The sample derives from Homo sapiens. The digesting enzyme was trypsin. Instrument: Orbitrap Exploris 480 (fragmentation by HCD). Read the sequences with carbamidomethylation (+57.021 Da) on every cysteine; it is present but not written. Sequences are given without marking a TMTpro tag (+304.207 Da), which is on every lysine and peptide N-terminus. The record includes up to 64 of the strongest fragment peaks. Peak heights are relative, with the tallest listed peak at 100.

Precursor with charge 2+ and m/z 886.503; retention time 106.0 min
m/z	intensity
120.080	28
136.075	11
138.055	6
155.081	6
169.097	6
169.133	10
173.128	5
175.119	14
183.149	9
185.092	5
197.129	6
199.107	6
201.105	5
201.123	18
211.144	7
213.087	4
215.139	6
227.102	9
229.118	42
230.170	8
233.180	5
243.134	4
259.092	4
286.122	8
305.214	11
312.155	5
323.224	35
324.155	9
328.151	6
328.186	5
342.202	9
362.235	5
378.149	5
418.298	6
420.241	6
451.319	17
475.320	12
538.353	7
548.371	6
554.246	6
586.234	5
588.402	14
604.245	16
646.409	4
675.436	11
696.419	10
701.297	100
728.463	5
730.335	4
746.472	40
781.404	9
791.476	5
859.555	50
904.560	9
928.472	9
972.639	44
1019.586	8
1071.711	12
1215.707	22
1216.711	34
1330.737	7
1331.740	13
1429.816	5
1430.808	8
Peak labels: 378.149 -> y3 | 604.245 -> y5 | 701.297 -> y6 | 362.235 -> b1 | 475.320 -> b2 | 588.402 -> b3 | 675.436 -> b4 | 746.472 -> b5 | 859.555 -> b6 | 972.639 -> b7 | 1071.711 -> b8 | 259.092 -> y2-H2O | 586.234 -> y5-H2O | 728.463 -> b5-H2O | 324.155 -> internal-PPE | 328.151 -> internal-PET | 554.246 -> internal-PPETE | 305.214 -> whole tag
Sequences that fit:
1. GIISALLVPPETEE (0.99)
Modified residues: only the fixed ones; Chemical formula: C74[13C]7H135N15[15N]2O26; Matched intensity: 43%; Backbone bonds with an ion: 10 of 13; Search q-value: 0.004; Taxon: Homo sapiens; Neutral mass: 1770.991 Da; Order not fixed by the main ion series: P10-E11, T12-E14